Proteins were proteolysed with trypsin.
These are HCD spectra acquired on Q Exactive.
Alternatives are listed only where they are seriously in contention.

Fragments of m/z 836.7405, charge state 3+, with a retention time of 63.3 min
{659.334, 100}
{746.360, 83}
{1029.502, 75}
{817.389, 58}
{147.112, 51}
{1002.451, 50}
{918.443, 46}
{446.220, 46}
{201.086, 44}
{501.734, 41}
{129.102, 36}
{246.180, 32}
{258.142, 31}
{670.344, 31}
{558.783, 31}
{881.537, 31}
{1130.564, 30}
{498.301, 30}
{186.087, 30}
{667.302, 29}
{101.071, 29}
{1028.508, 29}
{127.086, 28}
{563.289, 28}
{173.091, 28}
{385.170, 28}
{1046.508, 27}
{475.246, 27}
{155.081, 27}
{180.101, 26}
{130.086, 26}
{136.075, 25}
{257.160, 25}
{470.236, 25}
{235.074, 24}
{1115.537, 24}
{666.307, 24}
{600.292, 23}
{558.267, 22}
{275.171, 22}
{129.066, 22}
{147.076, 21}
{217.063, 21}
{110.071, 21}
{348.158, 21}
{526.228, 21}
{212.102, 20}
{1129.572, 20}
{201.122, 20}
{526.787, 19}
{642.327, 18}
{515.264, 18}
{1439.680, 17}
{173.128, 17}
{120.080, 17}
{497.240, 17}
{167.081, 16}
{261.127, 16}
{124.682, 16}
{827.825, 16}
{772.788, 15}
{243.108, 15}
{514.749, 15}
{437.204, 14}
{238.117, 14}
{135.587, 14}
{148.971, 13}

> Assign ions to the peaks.
147.112 y1 | 275.171 y2 | 475.246 y4 | 659.334 y6 | 746.360 y7 | 918.443 y9 | 1046.508 y10 | 498.301 b4 | 670.344 b6 | 817.389 b7 | 1002.451 b9 | 501.734 b9^2+ | 1115.537 b10 | 558.267 b10^2+ | 129.102 y1-H2O | 130.086 y1-NH3 | 257.160 y2-H2O | 258.142 y2-NH3 | 1028.508 y10-H2O | 1029.502 y10-NH3 | 514.749 y10-H2O^2+ | 127.086 b2-NH3^2+ | 666.307 b12-H2O^2+ | 155.081 int(TA-H2O) | 173.091 int(TA) | 173.128 int(SI-CO) | 186.087 int(GQ) | 201.086 int(AE) | 201.122 int(SI) | 217.063 int(M[Oxidation]S-H2O) | 235.074 int(M[Oxidation]S) | 261.127 int(LM[Oxidation]) | 348.158 int(LM[Oxidation]S) | 385.170 int(PSAE) | 101.071 imm Q

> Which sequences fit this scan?
IRVEGDM[Oxidation]GQLM[Oxidation]SIQTASPSAEQK
How sure: almost certain

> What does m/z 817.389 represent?
m/z 817.389 is labelled b7, which refers to the first 7 residues (IRVEGDM), charge 1+.